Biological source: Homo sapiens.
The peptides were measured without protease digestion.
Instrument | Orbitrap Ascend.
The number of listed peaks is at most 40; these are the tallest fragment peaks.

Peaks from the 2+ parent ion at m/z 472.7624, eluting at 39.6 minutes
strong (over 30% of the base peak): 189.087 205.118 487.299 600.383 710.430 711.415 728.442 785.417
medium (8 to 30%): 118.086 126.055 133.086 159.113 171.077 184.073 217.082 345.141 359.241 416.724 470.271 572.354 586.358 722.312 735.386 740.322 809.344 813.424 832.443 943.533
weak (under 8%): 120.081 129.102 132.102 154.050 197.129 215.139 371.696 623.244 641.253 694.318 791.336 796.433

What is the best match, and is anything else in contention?
SEQIQRAL
Match confidence: 98%

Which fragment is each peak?
132.102: y(1) +L
359.241: y(3) +RA
487.299: y(4) +Q
600.383: y(5) +I
728.442: y(6) +Q
217.082: b(2) +SE
345.141: b(3) +Q
371.696: b(6)++ +IQR
813.424: b(7) +A
470.271: y(4)-NH3
711.415: y(6)-NH3
189.087: a(2)

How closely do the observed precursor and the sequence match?
Taking 472.7616 as the calculated m/z, the error equals +1.6 ppm.

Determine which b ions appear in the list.
b2, b3, b6 and b7.

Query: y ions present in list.
y1, y3, y4, y5 and y6.

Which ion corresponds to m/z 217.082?
m/z 217.082 is assigned as b(2), that is, the first 2 residues (SE), charge 1+.